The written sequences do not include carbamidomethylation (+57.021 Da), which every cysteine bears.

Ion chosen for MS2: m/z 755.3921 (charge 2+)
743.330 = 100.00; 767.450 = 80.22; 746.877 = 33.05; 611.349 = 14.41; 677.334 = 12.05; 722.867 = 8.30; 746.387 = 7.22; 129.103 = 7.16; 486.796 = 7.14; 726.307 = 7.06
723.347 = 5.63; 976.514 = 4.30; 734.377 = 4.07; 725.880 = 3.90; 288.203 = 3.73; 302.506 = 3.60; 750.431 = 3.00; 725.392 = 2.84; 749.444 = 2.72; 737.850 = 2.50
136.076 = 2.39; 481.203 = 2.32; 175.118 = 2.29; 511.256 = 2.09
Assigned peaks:
175.118 → y1
288.203 → y2
767.450 → y6
743.330 → b6
749.444 → y6-H2O
750.431 → y6-NH3
726.307 → b6-NH3
746.387 → precursor-H2O²⁺
746.877 → precursor-NH3²⁺
Likeliest peptide: NREEVDPRPELR - 90%
Molecular formula: C62H104N22O22 | Calculated monoisotopic mass: 1508.7696 Da | Mass error: +0.1 ppm | Backbone bonds with an ion: 3 of 11 | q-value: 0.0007 | Precursor neutral mass: 1508.770 Da | Order not shown by the fragments: N1-D6, P7-E10

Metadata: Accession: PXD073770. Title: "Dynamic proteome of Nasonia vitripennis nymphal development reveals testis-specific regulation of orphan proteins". Derived from Nasonia vitripennis. Digestion was done with trypsin. Analysis was carried out on Q Exactive HF.